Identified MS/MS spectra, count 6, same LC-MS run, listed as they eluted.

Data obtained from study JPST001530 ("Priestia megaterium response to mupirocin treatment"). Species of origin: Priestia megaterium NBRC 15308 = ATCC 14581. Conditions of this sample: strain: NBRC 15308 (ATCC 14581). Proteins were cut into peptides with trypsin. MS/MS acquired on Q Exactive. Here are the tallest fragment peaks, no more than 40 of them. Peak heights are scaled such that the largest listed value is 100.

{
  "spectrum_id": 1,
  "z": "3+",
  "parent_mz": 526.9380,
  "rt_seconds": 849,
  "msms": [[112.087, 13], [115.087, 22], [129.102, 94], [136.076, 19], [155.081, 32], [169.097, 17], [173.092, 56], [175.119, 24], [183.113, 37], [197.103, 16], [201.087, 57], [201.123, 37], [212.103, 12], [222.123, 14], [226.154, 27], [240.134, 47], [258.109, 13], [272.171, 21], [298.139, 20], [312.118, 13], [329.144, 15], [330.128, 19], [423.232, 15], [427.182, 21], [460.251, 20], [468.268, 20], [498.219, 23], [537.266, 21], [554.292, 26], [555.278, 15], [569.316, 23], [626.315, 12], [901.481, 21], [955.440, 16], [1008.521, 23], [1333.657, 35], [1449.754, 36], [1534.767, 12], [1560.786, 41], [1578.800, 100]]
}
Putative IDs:
  EVGREYGTTTGRPR 90%
Modified residues: none
Molecular formula: C65H107N23O23
Mass error: +0.7 ppm
Matched intensity: 33%
Peak annotations:
ion	m/z
parent	1578.800
a2	201.123
y13	1449.754
y12-NH3	1333.657
y1	175.119
y5-NH3	569.316
y9	1008.521
y2	272.171
y4-NH3	468.268
Imm-Y	136.076
y8++	423.232
Imm-R-NH3	112.087

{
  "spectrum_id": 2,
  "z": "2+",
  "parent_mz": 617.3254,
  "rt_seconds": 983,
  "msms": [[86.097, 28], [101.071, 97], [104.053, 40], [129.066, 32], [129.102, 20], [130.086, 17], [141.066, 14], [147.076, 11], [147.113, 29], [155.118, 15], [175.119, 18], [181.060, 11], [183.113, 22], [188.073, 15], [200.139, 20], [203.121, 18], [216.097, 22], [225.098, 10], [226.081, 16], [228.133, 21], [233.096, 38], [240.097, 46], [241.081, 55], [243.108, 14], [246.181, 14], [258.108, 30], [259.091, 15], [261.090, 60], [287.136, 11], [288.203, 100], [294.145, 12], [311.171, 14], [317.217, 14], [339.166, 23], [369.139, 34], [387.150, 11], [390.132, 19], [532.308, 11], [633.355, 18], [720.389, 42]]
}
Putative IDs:
  GQTSSQLASQVK 90%
Modified residues: none
Molecular formula: C50H88N16O20
Mass error: +0.1 ppm
Matched intensity: 21%
Peak annotations:
ion	m/z
Imm-Q	101.071
y1	147.113
Imm-L/I	86.097
y1-H2O	129.102
y1-NH3	130.086
y2	246.181
b3	287.136
y5	532.308

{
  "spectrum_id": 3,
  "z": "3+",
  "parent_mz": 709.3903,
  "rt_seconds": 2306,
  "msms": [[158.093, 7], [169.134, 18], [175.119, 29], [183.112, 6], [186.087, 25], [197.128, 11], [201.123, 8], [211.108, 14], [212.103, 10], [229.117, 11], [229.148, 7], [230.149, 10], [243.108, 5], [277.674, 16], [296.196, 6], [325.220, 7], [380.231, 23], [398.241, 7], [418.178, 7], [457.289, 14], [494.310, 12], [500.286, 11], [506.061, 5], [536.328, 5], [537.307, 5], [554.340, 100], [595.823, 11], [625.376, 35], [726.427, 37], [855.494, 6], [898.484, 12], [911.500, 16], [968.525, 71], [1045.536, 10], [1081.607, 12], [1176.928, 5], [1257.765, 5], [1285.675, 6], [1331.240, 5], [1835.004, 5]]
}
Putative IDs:
  ANMTKPVVGFIGGQTAPPGKR 99%
Modified residues: none
Molecular formula: C94H156N28O26S
Mass error: +1.1 ppm
Matched intensity: 79%
Peak annotations:
ion	m/z
y5	554.340
y10	968.525
y7	726.427
y6	625.376
y1	175.119
b2	186.087
int(PPGK)	380.231
int(PV-CO)	169.134
y9	911.500
y5++	277.674
y4	457.289
y11	1081.607
b9	898.484
int(PVVGF)	500.286
int(PV)	197.128
int(TK)	230.149
b10	1045.536
a2	158.093
b4	418.178
y4++	229.148
int(PVV)	296.196
int(GGQ)	243.108
y5-NH3	537.307

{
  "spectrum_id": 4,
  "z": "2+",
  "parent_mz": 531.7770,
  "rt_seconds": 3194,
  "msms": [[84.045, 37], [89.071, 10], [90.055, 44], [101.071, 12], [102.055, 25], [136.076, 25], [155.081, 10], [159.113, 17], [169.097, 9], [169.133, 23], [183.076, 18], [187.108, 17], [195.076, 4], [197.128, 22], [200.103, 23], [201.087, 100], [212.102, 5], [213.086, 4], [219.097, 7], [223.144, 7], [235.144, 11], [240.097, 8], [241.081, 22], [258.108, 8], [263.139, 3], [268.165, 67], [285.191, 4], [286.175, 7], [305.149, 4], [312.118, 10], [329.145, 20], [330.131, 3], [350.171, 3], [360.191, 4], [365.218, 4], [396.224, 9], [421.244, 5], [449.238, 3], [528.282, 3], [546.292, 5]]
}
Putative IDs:
  VSVYPVAQEA 99%
Modified residues: none
Molecular formula: C48H75N11O16
Mass error: +0.1 ppm
Matched intensity: 84%
Peak annotations:
ion	m/z
y2-H2O	201.087
b3-H2O	268.165
y1	90.055
Imm-E-H2O	84.045
Imm-E	102.055
Imm-Y	136.076
int(AQ)	200.103
int(PV-CO)	169.133
int(PV)	197.128
y3-H2O	329.145
b2	187.108
a2	159.113
Imm-Q	101.071
int(VY-CO)	235.144
b2-H2O	169.097
int(PVAQ)	396.224
int(QE-H2O)	240.097
int(QE)	258.108
b3	286.175
y2	219.097
b5	546.292
a4	421.244
int(VYP)	360.191
int(VY)	263.139
y3-NH3	330.131
int(SVY)	350.171
b4	449.238
b5-H2O	528.282

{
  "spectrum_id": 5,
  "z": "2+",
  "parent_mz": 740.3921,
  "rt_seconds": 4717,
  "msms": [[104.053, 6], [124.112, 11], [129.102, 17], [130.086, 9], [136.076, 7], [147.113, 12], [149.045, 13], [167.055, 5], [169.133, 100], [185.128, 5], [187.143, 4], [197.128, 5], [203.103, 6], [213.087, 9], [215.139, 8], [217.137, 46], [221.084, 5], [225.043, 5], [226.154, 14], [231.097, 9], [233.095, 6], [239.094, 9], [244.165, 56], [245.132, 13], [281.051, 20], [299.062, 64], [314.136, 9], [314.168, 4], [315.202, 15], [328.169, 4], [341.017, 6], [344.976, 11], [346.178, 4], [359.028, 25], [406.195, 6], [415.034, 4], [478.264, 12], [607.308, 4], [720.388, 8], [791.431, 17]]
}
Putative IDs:
  LMTETLALEYAPK 99%
Modified residues: none
Molecular formula: C67H110N14O21S
Mass error: +0.4 ppm
Matched intensity: 43%
Peak annotations:
ion	m/z
y2	244.165
a2	217.137
y7	791.431
y1-H2O	129.102
y3	315.202
y2-H2O	226.154
b2	245.132
y1	147.113
y4	478.264
y1-NH3	130.086
y6	720.388
Imm-Y	136.076
int(LEY)	406.195
Imm-M	104.053
b3-H2O	328.169
y5	607.308
int(ALE)	314.168
b3	346.178

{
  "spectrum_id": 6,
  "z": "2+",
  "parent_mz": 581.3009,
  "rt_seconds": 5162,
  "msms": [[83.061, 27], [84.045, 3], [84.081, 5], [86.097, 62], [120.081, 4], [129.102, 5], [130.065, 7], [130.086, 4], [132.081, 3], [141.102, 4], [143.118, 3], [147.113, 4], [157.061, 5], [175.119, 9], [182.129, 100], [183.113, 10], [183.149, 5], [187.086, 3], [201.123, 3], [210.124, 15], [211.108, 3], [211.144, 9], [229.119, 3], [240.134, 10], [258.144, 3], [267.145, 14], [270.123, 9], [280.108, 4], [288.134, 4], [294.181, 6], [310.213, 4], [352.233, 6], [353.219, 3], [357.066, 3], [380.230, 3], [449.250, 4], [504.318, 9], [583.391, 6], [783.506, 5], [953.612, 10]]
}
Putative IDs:
  EWINDPLFK 90%
Modified residues: none
Molecular formula: C56H80N12O15
Mass error: +0.5 ppm
Matched intensity: 27%
Peak annotations:
ion	m/z
Imm-L/I	86.097
y4	504.318
y2	294.181
y1-H2O	129.102
Imm-K-NH3	84.081
y1	147.113
a2	288.134
y1-NH3	130.086
Imm-F	120.081
Imm-E-H2O	84.045